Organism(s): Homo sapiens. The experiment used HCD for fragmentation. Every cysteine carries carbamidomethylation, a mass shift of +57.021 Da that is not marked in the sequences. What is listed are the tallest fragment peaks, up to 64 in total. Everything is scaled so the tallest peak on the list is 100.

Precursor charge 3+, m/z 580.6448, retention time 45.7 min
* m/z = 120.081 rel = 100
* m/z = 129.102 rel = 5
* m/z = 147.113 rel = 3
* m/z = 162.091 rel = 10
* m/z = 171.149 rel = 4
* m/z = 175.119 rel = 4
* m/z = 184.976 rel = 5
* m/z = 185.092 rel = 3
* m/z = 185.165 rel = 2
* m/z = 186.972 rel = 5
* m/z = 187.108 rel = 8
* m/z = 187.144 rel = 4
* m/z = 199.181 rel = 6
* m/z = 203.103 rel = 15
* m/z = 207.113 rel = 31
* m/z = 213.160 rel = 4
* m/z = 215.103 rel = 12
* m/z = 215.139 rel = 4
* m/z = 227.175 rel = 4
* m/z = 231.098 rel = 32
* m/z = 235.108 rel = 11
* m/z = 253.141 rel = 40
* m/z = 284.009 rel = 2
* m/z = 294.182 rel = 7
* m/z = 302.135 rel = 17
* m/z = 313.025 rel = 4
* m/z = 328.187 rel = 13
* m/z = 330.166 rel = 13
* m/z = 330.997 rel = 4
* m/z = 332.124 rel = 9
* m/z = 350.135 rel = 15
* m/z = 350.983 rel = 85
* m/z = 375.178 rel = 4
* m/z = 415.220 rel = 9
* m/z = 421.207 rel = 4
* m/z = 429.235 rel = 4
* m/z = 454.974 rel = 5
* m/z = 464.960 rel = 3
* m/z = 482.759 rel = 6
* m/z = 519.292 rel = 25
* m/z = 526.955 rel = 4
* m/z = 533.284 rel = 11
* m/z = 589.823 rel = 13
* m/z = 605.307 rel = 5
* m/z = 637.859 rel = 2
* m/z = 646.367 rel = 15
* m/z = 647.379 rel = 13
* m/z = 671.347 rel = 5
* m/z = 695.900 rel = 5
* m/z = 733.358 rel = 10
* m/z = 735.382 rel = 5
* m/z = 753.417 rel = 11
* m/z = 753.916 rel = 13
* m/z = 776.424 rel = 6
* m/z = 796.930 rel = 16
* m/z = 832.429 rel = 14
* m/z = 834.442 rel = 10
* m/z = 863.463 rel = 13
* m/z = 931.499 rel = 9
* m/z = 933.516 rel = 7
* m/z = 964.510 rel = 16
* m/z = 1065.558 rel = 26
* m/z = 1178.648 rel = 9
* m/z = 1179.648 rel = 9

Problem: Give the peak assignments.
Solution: 147.113 (y1), 294.182 (y2), 519.292 (y4), 863.463 (y7), 482.759 (y8 2+), 1065.558 (y9), 533.284 (y9 2+), 1178.648 (y10), 589.823 (y10 2+), 646.367 (y11 2+), 695.900 (y12 2+), 753.417 (y13 2+), 796.930 (y14 2+), 235.108 (b2), 350.135 (b3), 776.424 (b7), 964.510 (b9), 129.102 (y1-H2O), 637.859 (y11-NH3 2+), 332.124 (b3-H2O), 207.113 (a2), 185.092 (internal TT-H2O), 185.165 (internal VL-CO), 187.108 (internal DV-CO), 187.144 (internal LT-CO), 199.181 (internal LL-CO), 203.103 (internal TT), 213.160 (internal VL), 215.103 (internal DV), 215.139 (internal LT), 227.175 (internal LL), 302.135 (internal SDV), 328.187 (internal DVL), 415.220 (internal SDVL), 120.081 (imm. F), 753.916 (y13 2+ isotope), 1179.648 (y10 isotope)

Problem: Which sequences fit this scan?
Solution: FSDVLLTTSEKPQFK
Estimated confidence: 0.99
Other possibilities: none

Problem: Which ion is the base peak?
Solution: m/z 120.081 is due to imm. F, that is, the immonium ion of phenylalanine.

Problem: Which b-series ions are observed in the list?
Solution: b2, b3, b7 and b9.